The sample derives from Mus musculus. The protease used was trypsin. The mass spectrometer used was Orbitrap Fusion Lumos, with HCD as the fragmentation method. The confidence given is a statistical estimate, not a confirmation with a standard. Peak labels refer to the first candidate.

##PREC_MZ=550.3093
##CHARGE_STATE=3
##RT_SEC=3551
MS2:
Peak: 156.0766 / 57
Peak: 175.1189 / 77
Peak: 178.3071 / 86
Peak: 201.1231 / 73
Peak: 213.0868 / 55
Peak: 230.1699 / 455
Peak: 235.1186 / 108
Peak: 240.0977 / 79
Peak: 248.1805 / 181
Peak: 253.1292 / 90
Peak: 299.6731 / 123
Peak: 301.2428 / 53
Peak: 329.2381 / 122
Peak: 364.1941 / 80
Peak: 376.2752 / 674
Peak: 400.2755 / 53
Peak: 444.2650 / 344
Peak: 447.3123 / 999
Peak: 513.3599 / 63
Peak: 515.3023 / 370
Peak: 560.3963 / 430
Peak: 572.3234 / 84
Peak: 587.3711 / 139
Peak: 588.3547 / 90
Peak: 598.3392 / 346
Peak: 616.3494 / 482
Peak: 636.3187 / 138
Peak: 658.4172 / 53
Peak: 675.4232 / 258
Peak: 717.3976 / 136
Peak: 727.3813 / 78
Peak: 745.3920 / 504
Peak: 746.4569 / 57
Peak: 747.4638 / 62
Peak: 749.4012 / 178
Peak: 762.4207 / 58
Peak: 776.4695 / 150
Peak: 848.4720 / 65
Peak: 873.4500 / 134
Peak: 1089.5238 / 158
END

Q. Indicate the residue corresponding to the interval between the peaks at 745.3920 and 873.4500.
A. The observed gap, 128.0580, agrees with the residue mass of glutamine (Q), 128.0586.

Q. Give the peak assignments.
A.
m/z 230.1699: cleaved tag
m/z 301.2428: a_1
m/z 329.2381: b_1
m/z 376.2752: y_1
m/z 444.2650: b_2
m/z 447.3123: y_2
m/z 515.3023: b_3
m/z 560.3963: y_3
m/z 588.3547: a_4
m/z 598.3392: b_4-H2O
m/z 616.3494: b_4
m/z 675.4232: y_4
m/z 717.3976: a_5
m/z 727.3813: b_5-H2O
m/z 745.3920: b_5
m/z 776.4695: y_5
m/z 873.4500: b_6
m/z 1089.5238: b_8

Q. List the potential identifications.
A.
  (tmt)-VDATEQTDLAK(tmt) (confidence 99%)

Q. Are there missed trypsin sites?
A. Missed sites: 0.